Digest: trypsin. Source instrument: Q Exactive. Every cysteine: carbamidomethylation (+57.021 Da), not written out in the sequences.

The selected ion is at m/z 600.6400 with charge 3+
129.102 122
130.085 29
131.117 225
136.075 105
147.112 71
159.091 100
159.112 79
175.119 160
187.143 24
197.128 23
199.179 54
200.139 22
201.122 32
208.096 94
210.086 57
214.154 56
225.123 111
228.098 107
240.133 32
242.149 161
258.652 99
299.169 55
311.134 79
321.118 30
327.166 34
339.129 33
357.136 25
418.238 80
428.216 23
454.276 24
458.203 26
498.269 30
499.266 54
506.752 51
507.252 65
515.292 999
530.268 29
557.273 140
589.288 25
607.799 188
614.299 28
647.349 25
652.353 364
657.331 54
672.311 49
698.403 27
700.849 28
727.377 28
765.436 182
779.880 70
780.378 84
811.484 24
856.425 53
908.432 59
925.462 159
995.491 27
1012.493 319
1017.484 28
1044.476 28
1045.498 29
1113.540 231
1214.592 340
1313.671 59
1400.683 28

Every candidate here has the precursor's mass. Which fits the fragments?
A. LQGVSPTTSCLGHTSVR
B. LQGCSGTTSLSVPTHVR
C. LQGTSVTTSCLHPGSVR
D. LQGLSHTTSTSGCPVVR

Final answer: C, LQGTSVTTSCLHPGSVR. Compare the matched b and y ions: 4 for A, 4 for B, 19 for C and 7 for D.

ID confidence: high
Annotated peaks:
m/z 175.119: y1
m/z 418.238: y4
m/z 515.292: y5
m/z 652.353: y6
m/z 765.436: y7
m/z 925.462: y8
m/z 1012.493: y9
m/z 506.752: y9++
m/z 1113.540: y10
m/z 557.273: y10++
m/z 1214.592: y11
m/z 607.799: y11++
m/z 1313.671: y12
m/z 657.331: y12++
m/z 1400.683: y13
m/z 700.849: y13++
m/z 779.880: y15++
m/z 242.149: b2
m/z 299.169: b3
m/z 498.269: y5-NH3
m/z 908.432: y8-NH3
m/z 225.123: b2-NH3
m/z 214.154: a2
m/z 201.122: internal VT
m/z 507.252: y9++ isotope
m/z 780.378: y15++ isotope